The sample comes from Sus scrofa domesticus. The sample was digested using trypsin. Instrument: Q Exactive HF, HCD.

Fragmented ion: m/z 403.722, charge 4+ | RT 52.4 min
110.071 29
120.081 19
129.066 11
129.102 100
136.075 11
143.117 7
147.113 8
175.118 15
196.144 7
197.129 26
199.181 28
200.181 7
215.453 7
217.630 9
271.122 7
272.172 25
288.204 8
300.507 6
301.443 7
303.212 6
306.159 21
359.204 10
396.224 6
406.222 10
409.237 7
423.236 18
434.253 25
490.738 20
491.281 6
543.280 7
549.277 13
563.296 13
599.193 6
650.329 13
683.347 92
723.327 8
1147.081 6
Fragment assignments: 110.071 [imm H], 129.102 [y1-H2O], 147.113 [y1], 217.630 [y3(2+)], 303.212 [y2], 359.204 [b7-H2O(2+)], 396.224 [b4-H2O], 423.236 [b8-H2O(2+)], 434.253 [y3], 543.280 [y9(2+)], 549.277 [y4], 650.329 [y5]
Assignment: QIATLHAQVTDMRK
Probability: 0.90
Alternatives: none found
Elemental formula: C68H118N22O21S
Matched intensity: 39%
Bond coverage: 6 of 13
Precursor neutral mass: 1610.859 Da
Stretches of unproven order: Q1-L5, H6-V9